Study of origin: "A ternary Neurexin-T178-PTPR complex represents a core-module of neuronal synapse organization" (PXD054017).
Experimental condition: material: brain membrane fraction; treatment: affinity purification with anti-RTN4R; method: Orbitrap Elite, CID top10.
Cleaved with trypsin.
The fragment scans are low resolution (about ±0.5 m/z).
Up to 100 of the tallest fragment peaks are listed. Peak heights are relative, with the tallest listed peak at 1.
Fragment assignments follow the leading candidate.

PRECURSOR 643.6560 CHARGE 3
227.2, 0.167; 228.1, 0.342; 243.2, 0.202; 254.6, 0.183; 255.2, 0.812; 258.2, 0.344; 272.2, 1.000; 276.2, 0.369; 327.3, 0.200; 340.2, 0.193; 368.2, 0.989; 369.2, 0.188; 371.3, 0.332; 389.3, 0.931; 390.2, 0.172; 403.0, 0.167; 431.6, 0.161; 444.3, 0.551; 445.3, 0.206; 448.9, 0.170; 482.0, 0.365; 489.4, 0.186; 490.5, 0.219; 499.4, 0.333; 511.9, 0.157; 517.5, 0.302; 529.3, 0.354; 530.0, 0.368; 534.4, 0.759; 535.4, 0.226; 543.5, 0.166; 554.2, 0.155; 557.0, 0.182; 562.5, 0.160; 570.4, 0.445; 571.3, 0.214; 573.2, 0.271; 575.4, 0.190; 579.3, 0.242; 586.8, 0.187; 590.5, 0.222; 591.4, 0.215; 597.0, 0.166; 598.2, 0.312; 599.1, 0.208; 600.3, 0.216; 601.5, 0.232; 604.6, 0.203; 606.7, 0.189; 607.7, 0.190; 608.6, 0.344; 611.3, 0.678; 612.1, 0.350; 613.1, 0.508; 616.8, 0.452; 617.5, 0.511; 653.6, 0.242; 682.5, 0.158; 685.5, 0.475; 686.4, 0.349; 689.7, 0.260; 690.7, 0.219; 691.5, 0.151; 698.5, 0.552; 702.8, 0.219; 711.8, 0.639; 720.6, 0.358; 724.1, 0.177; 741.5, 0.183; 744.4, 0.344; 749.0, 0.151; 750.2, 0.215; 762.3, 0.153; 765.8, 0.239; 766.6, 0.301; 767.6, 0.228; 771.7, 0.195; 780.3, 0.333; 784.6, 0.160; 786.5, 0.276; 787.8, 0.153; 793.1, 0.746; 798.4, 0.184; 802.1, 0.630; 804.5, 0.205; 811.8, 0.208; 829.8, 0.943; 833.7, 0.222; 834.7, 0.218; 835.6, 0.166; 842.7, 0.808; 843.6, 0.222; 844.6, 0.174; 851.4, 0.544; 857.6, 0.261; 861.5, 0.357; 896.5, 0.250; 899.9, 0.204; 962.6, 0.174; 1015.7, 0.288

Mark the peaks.
- y2 +PR, 272.2
- y3 +V, 371.3
- y4 +Y, 534.4
- y6 +NK(fo), 804.5
- y7 +G, 861.5
- y8 +T, 962.6
- y8++, 482.0
- y9++ +A, 517.5
- y12++ +YNE, 720.6
- y13++ +Y, 802.1
- y14++ +V, 851.4
- b2 +IN, 228.1
- b3 +V, 327.3
- b7, 896.5
- b12++, 698.5
- b13++ +Y, 780.3
- b14++ +V, 829.8
- y6-H2O, 786.5
- y4 isotope, 535.4

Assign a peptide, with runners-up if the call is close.
INVYYNEATGNK(fo)YVPR
Reliability: 85%
Close rivals: none